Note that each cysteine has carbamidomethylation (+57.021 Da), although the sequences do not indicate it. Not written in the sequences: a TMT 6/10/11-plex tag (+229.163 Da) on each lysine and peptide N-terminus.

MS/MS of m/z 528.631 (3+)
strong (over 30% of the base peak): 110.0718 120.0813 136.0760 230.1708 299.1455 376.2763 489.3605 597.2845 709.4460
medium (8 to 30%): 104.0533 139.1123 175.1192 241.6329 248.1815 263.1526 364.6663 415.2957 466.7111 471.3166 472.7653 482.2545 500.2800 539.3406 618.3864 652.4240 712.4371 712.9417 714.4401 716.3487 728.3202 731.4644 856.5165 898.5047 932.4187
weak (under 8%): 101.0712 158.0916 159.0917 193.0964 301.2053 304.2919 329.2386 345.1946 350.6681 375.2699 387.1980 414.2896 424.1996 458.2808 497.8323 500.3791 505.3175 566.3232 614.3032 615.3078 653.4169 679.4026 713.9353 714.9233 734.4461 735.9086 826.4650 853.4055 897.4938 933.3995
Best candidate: AVAFIHTDLPDR (confident)
Chemical formula: C69[13C]4H115N18[15N]O20
Backbone bonds with an ion: 9 of 11
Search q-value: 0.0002
From protein: Palmitoyltransferase (Zdhhc8, A0ABK0LHP6)
Protein's organism: Rattus norvegicus
Observed mass: 1582.871 Da
Order not fixed by the main ion series: V2-A3, P10-D11
Marked peaks: 175.12 -> y1 +R | 387.20 -> y3 +PD | 500.28 -> y4 +L | 615.31 -> y5 +D | 716.35 -> y6 +T | 853.41 -> y7 +H | 301.21 -> b1 +A | 471.32 -> b3 +VA | 618.39 -> b4 +F | 731.46 -> b5 +I | 158.09 -> y1-NH3 | 110.07 -> H immonium | 120.08 -> F immonium | 230.17 -> tag ion

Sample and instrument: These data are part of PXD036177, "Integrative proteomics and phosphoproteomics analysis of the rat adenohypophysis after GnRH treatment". The sample originates from Rattus norvegicus. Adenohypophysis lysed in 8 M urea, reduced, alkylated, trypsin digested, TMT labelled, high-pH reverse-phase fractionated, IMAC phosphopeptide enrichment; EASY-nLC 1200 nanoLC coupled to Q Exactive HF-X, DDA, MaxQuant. The sample: material: adenohypophysis; multiplexed conditions: negative control and GnRH (gonadorelin) treated. Digestion of the proteins employed trypsin. Fragmented by HCD.